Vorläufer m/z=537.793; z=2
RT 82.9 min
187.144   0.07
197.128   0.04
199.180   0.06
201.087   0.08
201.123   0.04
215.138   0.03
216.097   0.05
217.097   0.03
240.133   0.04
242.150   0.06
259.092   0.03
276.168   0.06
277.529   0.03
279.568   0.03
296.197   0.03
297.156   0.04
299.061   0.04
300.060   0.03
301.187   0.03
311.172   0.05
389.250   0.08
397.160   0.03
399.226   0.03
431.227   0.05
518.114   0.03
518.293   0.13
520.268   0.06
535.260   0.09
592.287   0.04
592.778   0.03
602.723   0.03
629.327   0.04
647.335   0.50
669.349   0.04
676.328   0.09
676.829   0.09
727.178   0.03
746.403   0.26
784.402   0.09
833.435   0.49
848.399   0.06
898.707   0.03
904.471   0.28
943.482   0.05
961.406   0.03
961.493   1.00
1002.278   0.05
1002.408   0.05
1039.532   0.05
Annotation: y2 at 276.17, y3 at 389.25, y4 at 518.29, y5 at 647.34, y6 at 746.40, y7 at 833.44, y8 at 904.47, y9 at 961.49, b3 at 242.15, y5-18 at 629.33, y9-18 at 943.48, b4-18 at 311.17, LT-28 internal at 187.14, LT-18 internal at 197.13, LT internal at 215.14, GAS internal at 216.10, EE internal at 259.09
Best hit: IGASVEELTR (0.99)
Mods: none
Theoretical neutral mass: 1073.5717 Da
Intensity explained: 69%
Cleavages seen: 8 of 9
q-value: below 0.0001
Source protein: Shikimate kinase (aroK, Q8KCL0)
Protein's organism: Chlorobaculum tepidum
Order taken from the database: T9-R10

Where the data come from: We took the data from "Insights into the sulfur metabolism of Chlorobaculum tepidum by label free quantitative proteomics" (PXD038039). Species: Chlorobaculum tepidum TLS. Protein cleavage by trypsin. Dissociation method: HCD.